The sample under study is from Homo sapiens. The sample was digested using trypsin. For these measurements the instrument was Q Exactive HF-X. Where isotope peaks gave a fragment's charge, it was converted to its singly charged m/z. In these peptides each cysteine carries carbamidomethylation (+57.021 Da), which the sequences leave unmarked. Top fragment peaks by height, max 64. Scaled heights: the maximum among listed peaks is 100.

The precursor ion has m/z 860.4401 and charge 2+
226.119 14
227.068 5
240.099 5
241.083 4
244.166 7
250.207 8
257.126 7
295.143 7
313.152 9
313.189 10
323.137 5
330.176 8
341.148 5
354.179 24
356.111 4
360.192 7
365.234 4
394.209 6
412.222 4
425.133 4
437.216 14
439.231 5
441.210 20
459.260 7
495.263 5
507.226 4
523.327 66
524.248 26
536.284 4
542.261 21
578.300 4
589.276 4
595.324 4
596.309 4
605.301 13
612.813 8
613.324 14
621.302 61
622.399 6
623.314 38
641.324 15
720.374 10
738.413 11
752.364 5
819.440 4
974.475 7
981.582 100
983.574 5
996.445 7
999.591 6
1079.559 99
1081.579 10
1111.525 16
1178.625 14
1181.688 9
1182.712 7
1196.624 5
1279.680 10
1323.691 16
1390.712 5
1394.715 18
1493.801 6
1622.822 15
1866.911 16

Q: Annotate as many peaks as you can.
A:
* 244.166 = y2
* 524.248 = y4
* 621.302 = y5
* 720.374 = y6
* 819.440 = y7
* 1079.559 = y9
* 1178.625 = y10
* 1279.680 = y11
* 313.152 = b3
* 441.210 = b4
* 542.261 = b5
* 641.324 = b6
* 1196.624 = b11
* 313.189 = y3-H3PO4
* 507.226 = y4-NH3
* 523.327 = y5-H3PO4
* 622.399 = y6-H3PO4
* 981.582 = y9-H3PO4
* 1181.688 = y11-H3PO4
* 1390.712 = y12-NH3
* 295.143 = b3-H2O
* 623.314 = b6-H2O
* 1081.579 = b10-H2O
* 226.119 = internal-PQ
* 257.126 = internal-QQ
* 354.179 = internal-PQQ
* 360.192 = internal-VPY
* 459.260 = internal-VPYV

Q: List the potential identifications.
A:
* SPQQTVPYVVPLS[+79.9663]PK: very high

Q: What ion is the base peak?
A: The signal at m/z 981.582 corresponds to y9-H3PO4, namely the last 9 residues (PYVVPLSPK), charge 1+ after loss of phosphoric acid.